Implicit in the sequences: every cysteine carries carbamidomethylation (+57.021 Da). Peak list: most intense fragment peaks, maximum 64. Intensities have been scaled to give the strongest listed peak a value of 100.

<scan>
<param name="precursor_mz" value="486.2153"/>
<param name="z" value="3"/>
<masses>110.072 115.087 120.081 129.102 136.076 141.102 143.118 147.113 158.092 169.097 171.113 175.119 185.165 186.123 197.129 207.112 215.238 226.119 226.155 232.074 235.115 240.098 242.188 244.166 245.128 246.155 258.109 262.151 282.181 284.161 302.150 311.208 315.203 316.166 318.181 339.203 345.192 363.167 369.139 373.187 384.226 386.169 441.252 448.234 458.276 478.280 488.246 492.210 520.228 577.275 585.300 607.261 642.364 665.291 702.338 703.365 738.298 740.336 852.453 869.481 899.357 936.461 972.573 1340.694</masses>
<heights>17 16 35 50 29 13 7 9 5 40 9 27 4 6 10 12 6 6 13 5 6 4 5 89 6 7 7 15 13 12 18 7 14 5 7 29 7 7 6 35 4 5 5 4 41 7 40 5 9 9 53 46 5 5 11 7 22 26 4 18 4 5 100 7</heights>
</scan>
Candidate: AYQEQVMSNCAR
Confidence: 99%
Modified residues: only the fixed ones | Formula: C58H93N19O21S2 | Calculated mass: 1455.6235 Da | Precursor error: +0.4 ppm | Share of listed intensity explained: 16% | Bonds covered: 7 of 11 | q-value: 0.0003 | From protein: Serine hydroxymethyltransferase (LOC100843106, I1GNI8) | Position in protein: 350-361
Matched peaks: 607.261 is y5; 136.076 is immonium Y; 175.119 is y1; 738.298 is y6; 207.112 is a2; 520.228 is y4; 363.167 is b3; 246.155 is y2; 492.210 is b4; 158.092 is y1-NH3

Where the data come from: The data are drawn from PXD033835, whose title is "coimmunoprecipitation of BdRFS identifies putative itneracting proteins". This sample is of Brachypodium distachyon origin. Sample conditions: material: leaf; health: healthy; extract: co-immunoprecipitation eluate, in-gel trypsin digest. Proteolysis: trypsin. The experiment used Q Exactive HF as its mass spectrometer. Fragment peaks have been charge-reduced to 1+ wherever their charge could be determined.